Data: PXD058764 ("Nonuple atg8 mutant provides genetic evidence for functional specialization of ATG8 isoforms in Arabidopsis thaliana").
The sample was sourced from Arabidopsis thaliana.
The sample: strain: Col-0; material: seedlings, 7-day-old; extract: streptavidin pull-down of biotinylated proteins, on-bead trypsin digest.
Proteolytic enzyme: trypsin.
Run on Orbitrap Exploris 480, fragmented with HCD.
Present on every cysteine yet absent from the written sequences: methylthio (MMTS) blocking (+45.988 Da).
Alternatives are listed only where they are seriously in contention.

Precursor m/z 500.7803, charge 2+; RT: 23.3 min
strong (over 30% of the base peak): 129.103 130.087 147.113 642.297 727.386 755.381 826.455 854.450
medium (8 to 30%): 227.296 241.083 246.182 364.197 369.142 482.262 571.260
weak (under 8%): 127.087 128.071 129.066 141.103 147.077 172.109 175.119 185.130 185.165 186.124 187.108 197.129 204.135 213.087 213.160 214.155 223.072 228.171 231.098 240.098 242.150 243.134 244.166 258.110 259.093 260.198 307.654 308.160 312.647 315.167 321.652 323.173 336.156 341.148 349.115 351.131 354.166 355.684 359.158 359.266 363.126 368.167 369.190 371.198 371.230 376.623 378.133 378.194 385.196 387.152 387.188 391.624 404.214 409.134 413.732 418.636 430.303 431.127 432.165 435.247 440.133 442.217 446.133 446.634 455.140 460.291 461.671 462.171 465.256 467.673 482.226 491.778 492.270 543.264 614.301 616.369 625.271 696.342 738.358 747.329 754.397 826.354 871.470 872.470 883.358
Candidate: GGNRGEALVK, probability 99%
Modifications: none
Chemical formula: C41H73N15O14
Mass error: -0.1 ppm
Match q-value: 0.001
Order not shown by the fragments: G1-R4
Interpreted peaks: 147.11 [y1+ +K]; 246.18 [y2+ +V]; 359.27 [y3+ +L]; 430.30 [y4+ +A]; 616.37 [y6+ +GE]; 385.20 [b4+]; 442.22 [b5+ +G]; 571.26 [b6+ +E]; 642.30 [b7+ +A]; 321.65 [b7++]; 755.38 [b8+ +L]; 378.19 [b8++]; 854.45 [b9+ +V]; 129.10 [y1-H2O+]; 130.09 [y1-NH3+]; 228.17 [y2-H2O+]; 435.25 [y8-NH3++]; 368.17 [b4-NH3+]; 625.27 [b7-NH3+]; 312.65 [b7-H2O++]; 738.36 [b8-NH3+]; 369.19 [b8-H2O++]; 543.26 [a6+]; 614.30 [a7+]; 727.39 [a8+]; 826.46 [a9+]; 491.78 [prec-H2O++]; 492.27 [prec-NH3++]; 185.13 [int(AL)]; 185.17 [int(LV-CO)]; 213.16 [int(LV)]; 240.10 [int(GEA-H2O)]; 258.11 [int(GEA)]